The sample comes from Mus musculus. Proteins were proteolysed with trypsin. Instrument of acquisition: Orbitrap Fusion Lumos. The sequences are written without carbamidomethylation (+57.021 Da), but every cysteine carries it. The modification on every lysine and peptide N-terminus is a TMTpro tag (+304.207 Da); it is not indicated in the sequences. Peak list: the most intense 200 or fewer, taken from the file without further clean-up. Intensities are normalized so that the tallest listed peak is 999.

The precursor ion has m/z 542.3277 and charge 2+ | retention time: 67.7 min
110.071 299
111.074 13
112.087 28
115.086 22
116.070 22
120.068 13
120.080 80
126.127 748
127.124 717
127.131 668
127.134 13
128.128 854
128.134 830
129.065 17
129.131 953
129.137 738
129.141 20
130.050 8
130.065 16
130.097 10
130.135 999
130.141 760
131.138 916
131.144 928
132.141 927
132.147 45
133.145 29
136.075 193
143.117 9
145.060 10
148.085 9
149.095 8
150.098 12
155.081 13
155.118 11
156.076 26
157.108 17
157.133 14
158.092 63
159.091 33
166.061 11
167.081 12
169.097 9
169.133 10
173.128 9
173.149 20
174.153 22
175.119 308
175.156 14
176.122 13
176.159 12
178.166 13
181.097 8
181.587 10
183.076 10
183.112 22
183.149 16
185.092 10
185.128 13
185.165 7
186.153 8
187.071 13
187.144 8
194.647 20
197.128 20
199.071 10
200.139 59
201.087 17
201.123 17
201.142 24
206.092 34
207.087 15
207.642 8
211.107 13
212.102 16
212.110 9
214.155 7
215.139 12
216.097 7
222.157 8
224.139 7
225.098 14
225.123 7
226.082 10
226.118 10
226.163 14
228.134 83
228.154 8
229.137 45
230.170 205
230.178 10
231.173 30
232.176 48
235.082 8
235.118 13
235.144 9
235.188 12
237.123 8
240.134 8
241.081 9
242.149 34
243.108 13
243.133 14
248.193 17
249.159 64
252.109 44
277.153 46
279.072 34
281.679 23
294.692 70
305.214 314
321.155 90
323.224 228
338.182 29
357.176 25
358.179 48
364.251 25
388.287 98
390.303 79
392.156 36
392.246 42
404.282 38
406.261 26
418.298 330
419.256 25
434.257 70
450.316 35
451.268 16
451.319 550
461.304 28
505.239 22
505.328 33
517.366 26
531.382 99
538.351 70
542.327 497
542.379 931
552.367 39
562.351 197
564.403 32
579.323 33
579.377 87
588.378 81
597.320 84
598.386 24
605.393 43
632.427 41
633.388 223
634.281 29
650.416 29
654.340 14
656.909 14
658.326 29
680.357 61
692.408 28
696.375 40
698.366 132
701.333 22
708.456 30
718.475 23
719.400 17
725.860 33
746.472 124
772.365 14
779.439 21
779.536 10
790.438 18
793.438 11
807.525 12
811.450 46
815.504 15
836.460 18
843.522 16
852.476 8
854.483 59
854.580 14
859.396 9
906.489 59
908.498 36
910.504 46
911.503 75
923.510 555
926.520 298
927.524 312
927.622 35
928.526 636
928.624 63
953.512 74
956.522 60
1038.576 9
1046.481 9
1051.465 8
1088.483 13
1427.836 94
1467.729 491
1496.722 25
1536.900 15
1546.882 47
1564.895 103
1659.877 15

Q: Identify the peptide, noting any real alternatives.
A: SLGALYR (prob. 99%)

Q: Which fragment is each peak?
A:
- imm(R-NH3), 112.087
- reporter ion, 126.127
- reporter ion, 127.124
- reporter ion, 127.131
- reporter ion, 127.134
- reporter ion, 128.128
- reporter ion, 128.134
- reporter ion, 129.131
- reporter ion, 129.137
- reporter ion, 129.141
- reporter ion, 130.135
- reporter ion, 130.141
- reporter ion, 131.138
- reporter ion, 131.144
- reporter ion, 132.141
- reporter ion, 132.147
- reporter ion, 133.145
- imm(Y), 136.075
- y1-H2O, 157.108
- y1-NH3, 158.092
- y1, 175.119
- y1 isotope, 176.122
- tag ion, 305.214
- y2-NH3, 321.155
- y2, 338.182
- a1, 364.251
- b1, 392.246
- y3, 451.268
- b2, 505.328
- precursor^2+, 542.327
- b3, 562.351
- y5, 579.323
- a4, 605.393
- b4, 633.388
- y6, 692.408
- a5, 718.475
- b5, 746.472

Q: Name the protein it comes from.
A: Kinesin light chain (Klc2, Q91YS4), residues 454 to 460.